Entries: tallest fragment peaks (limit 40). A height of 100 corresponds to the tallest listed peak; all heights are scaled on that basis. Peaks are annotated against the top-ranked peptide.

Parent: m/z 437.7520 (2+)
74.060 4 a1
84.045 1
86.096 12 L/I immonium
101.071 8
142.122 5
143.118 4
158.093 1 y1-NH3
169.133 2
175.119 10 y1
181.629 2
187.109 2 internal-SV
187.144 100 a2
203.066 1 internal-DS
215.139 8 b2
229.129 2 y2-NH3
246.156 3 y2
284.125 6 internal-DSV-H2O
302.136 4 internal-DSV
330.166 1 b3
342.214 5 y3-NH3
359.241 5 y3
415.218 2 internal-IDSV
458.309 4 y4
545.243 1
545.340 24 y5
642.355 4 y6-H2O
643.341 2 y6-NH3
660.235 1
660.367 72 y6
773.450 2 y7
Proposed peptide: TIDSVLAR
Estimated confidence: 0.99
Runners-up: none found
Mods: none | Matched intensity: 92% | Bond coverage: 7 of 7 | Observed mass: 873.489 Da | Stretches of unproven order: none

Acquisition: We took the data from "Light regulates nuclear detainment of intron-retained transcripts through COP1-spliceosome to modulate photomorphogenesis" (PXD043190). The sample was taken from Arabidopsis thaliana. The sample: genotype: DCS3 overexpression (HA tag); treatment: immunoprecipitation bait DCS3 (HA tag). Proteolysis: trypsin. Acquisition: HCD on Orbitrap Fusion.